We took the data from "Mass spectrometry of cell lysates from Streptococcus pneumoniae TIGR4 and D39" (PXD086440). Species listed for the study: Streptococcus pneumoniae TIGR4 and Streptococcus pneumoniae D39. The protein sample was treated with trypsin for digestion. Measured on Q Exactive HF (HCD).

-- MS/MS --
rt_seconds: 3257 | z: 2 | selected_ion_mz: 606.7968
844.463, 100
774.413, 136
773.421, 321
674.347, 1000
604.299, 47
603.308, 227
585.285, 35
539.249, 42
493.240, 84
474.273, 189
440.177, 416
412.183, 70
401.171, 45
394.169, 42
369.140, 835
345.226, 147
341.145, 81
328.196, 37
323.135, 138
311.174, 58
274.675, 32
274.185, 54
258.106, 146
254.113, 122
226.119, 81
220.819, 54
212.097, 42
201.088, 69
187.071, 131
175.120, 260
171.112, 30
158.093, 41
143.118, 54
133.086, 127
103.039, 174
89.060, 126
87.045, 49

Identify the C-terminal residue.
The residue is arginine (R).

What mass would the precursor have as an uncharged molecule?
The expression (m/z − 1.00728) × 2 evaluates to 1211.579 Da.

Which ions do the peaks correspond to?
143.118 int. AV-CO | 158.093 y1-NH3 | 171.112 int. AV | 175.120 y1 | 187.071 int. AD | 201.088 int. AE | 226.119 a3 | 254.113 b3 | 274.185 y2 | 328.196 y3-NH3 | 341.145 a4 | 345.226 y3 | 369.140 b4 | 401.171 int. AEEA | 412.183 a5 | 440.177 b5 | 474.273 y4 | 539.249 b6 | 603.308 y5 | 674.347 y6 | 773.421 y7 | 844.463 y8

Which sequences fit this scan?
1. [Gln->pyro-Glu]-QAADAVAEEAVR (99%)

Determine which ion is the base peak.
The peak at m/z 674.347 is assigned to y6, which represents the last 6 residues (AEEAVR), charge 1+.

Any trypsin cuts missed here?
It has none.